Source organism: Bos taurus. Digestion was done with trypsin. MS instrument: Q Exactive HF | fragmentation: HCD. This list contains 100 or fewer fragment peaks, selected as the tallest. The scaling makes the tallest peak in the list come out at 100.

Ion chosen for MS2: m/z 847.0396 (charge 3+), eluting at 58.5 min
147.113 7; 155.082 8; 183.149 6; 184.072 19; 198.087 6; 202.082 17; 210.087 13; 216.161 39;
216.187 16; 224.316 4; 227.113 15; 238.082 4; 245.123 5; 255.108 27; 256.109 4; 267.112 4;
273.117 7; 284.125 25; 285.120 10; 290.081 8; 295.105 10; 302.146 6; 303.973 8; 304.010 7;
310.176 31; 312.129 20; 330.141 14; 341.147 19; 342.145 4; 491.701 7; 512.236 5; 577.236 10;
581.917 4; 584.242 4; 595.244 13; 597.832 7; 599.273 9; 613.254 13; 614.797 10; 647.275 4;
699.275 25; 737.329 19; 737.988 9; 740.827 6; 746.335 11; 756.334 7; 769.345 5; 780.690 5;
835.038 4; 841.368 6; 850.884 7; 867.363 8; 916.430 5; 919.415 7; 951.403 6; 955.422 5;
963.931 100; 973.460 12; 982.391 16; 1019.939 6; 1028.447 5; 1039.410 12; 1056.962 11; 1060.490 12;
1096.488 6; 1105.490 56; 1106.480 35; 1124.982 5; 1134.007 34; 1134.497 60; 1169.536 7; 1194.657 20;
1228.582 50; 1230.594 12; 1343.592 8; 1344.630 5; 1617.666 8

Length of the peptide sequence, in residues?
Length: 26 residues.

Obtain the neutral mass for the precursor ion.
That works out to 2538.097 Da: (m/z − 1.00728) × 3.

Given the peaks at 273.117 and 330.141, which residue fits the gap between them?
The spacing comes out at 57.024. That corresponds to glycine (G), residue mass 57.021.

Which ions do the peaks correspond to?
147.113,y1
310.176,y2
512.236,y4
599.273,y5
746.335,y6
916.430,y8
973.460,y9
1060.490,y10
1228.582,y12
614.797,y12(2+)
1343.592,y13
740.827,y14(2+)
769.345,y15(2+)
850.884,y16(2+)
963.931,y18(2+)
1028.447,y19(2+)
1056.962,y20(2+)
1105.490,y21(2+)
1134.007,y22(2+)
1169.536,y23(2+)
202.082,b3
273.117,b4
330.141,b5
613.254,b8
955.422,y18-NH3(2+)
1019.939,y19-NH3(2+)
1096.488,y21-H2O(2+)
1124.982,y22-H2O(2+)
184.072,b3-H2O
255.108,b4-H2O
312.129,b5-H2O
595.244,b8-H2O
1106.480,b24-H2O(2+)
245.123,a4
302.146,a5
841.368,prec-NH3(3+)
155.082,int. GP
284.125,int. PGE
341.147,int. GPGE
699.275,int. PEYGHD

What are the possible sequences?
GGSAGPGEPEYGHDPASGGIFSSDYK
Reliability: 99%